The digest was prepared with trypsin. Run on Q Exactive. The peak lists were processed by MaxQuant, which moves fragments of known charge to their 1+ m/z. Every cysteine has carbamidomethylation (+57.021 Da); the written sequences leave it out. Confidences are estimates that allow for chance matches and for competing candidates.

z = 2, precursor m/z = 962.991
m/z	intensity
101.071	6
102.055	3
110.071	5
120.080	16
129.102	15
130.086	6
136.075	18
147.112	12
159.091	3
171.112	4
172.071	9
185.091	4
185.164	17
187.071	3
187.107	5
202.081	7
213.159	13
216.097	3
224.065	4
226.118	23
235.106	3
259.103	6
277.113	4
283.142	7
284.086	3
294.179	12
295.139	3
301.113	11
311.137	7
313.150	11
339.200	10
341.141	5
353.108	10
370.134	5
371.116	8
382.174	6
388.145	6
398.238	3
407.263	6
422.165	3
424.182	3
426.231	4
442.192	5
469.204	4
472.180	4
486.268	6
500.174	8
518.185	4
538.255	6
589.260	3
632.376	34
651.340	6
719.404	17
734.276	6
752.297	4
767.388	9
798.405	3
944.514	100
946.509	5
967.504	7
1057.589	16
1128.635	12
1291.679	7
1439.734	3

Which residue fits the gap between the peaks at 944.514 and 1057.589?
The residue mass of leucine or isoleucine (L/I) is 113.084, which matches the gap of 113.075.

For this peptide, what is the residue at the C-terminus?
That is lysine (K).

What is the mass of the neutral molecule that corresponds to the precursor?
1923.967 Da, the result of (m/z minus 1.00728) times 2.

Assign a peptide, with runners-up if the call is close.
VSNGEFYALPQSPQLFK
Estimated probability: 99%

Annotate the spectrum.
944.514 -> y8 | 632.376 -> y5 | 226.118 -> int. PQ | 136.075 -> immonium Y | 719.404 -> y6 | 120.080 -> immonium F | 1057.589 -> y9 | 129.102 -> y1-18 | 147.112 -> y1 | 294.179 -> y2 | 1128.635 -> y10 | 301.113 -> int. NGE | 313.150 -> int. PQS | 339.200 -> int. LPQ | 172.071 -> int. NG | 283.142 -> b3-18 | 202.081 -> int. SN | 311.137 -> int. FY | 538.255 -> int. PQSPQ | 382.174 -> int. FYA | 101.071 -> immonium Q | 130.086 -> y1-17 | 259.103 -> int. SNG | 486.268 -> int. PQLF | 388.145 -> int. SNGE | 407.263 -> y3 | 651.340 -> int. PQSPQL | 341.141 -> b4-17 | 187.107 -> b2 | 426.231 -> int. LPQS | 185.091 -> int. SP | 469.204 -> b5-18 | 187.071 -> int. GE | 295.139 -> int. PQS-18 | 102.055 -> immonium E | 235.106 -> int. YA | 216.097 -> int. QS

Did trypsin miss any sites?
The peptide contains none.

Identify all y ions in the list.
y1, y2, y3, y5, y6, y8, y9 and y10.

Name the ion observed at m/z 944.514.
Ion y8 is the peak at m/z 944.514: the last 8 residues (PQSPQLFK), charge 1+.

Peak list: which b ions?
b2.